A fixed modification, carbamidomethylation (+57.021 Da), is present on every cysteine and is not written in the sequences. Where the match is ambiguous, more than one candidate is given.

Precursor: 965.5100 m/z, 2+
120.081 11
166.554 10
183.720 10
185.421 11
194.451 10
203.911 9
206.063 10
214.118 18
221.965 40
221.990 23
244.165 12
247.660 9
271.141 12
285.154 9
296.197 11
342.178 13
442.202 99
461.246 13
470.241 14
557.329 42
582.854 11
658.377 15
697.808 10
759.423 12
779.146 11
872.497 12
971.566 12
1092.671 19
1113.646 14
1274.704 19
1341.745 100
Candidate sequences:
#1 [Carbamyl]-GIGNGFPMAAVITTPEIAK (firm)
Calculated mass: 1929.0030 Da; Precursor error: +1.3 ppm; Matched intensity: 62%; Cleavages seen: 10 of 18; Source protein: Alanine--glyoxylate aminotransferase 2, mitochondrial (AGXT2, Q9BYV1); Residues: 351-369
Ions assigned: 120.081 imm F; 214.118 b2+; 271.141 b3+; 285.154 int. IGN; 342.178 int. IGNG; 442.202 b5+; 470.241 int. PMAAV; 557.329 y5+; 658.377 y6+; 759.423 y7+; 872.497 y8+; 971.566 y9+; 1113.646 y11+; 1341.745 y13+

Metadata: Organism of origin: Homo sapiens. The peptides come from proteins digested with trypsin. Tandem mass spectra were obtained by HCD.